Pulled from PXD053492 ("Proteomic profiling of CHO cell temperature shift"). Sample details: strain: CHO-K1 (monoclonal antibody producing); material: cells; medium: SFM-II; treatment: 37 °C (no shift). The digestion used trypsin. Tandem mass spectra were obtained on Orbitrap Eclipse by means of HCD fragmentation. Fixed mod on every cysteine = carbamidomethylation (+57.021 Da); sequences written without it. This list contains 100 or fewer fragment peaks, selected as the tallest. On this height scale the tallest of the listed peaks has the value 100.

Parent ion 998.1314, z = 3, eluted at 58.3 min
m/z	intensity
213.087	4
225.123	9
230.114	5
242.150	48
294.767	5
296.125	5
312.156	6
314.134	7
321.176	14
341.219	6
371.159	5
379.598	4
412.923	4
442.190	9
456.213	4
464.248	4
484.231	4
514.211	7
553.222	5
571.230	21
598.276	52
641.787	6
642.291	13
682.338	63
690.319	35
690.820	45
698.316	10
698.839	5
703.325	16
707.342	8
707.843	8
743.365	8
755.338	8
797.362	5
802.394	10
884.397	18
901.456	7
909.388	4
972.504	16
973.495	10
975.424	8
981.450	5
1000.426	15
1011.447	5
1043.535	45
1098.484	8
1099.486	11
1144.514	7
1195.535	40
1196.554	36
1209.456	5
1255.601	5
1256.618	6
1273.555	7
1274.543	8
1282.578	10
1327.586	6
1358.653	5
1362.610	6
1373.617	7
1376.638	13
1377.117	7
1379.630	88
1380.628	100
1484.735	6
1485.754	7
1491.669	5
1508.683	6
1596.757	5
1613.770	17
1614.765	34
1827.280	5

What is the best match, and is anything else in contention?
IQVSSEKEAAPDTGAEPSPVDSDPTYSSK, probability 99%

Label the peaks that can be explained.
321.176 is y3 +SSK, 484.231 is y4 +Y, 682.338 is y6 +PT, 797.362 is y7 +D, 884.397 is y8 +S, 1098.484 is y10 +VD, 1195.535 is y11 +P, 598.276 is y11++, 1282.578 is y12 +S, 641.787 is y12++, 1379.630 is y13 +P, 690.319 is y13++, 1508.683 is y14 +E, 975.424 is y19++, 242.150 is b2 +IQ, 341.219 is b3 +V, 901.456 is b8, 972.504 is b9 +A, 1043.535 is b10 +A, 1255.601 is b12 +PD, 707.342 is b14++ +TG, 1484.735 is b15 +A, 1613.770 is b16 +E, 1362.610 is y13-NH3, 1491.669 is y14-NH3, 1274.543 is y25-NH3++, 225.123 is b2-NH3, 698.839 is b14-NH3++, 1596.757 is b16-NH3, 1327.586 is b26-H2O++, 213.087 is internal-PD, 230.114 is internal-TGA, 296.125 is internal-PDT-H2O, 312.156 is internal-PVD, 314.134 is internal-PDT, 442.190 is internal-PDTGA, 514.211 is internal-PVDSD, 571.230 is internal-PDTGAE, 690.820 is y13++ iso1, 707.843 is b14++ iso1, 1099.486 is y10 iso1, 1380.628 is y13 iso1

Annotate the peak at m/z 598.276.
Peak at m/z 598.276, assigned y11++: the last 11 residues (PVDSDPTYSSK), charge 2+.

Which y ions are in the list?
y3, y4, y6, y7, y8, y10, y11, y12, y13, y14 and y19.